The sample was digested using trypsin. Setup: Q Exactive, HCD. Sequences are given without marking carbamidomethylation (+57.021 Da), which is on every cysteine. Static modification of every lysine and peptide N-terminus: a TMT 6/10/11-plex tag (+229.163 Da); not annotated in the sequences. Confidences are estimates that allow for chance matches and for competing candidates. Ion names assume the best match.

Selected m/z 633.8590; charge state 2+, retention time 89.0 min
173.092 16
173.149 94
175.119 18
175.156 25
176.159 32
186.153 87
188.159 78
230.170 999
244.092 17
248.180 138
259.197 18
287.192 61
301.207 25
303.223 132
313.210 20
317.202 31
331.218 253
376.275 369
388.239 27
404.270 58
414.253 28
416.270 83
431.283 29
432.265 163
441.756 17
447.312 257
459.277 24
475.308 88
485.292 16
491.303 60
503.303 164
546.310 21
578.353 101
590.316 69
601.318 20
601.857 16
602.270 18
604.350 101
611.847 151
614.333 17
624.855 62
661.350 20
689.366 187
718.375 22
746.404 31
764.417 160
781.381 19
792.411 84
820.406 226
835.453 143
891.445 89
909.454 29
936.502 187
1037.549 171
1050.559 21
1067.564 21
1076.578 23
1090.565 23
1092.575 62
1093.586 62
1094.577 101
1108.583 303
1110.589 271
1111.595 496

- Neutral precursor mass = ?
  The calculation (m/z − 1.00728) × 2 returns 1265.703 Da.

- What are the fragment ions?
  173.092 [internal-TA] | 230.170 [cleaved tag] | 303.223 [a1] | 331.218 [b1] | 376.275 [y1] | 404.270 [a2] | 414.253 [b2-H2O] | 432.265 [b2] | 447.312 [y2] | 475.308 [a3] | 485.292 [b3-H2O] | 503.303 [b3] | 578.353 [y3] | 614.333 [b4-H2O] | 624.855 [parent-H2O++] | 689.366 [b5] | 746.404 [y5-H2O] | 764.417 [y5] | 792.411 [a6] | 820.406 [b6] | 835.453 [y6] | 891.445 [b7] | 936.502 [y7]

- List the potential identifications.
  TTAEGMAK (prob. 0.99)

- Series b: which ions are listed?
  b1, b2, b3, b5, b6 and b7.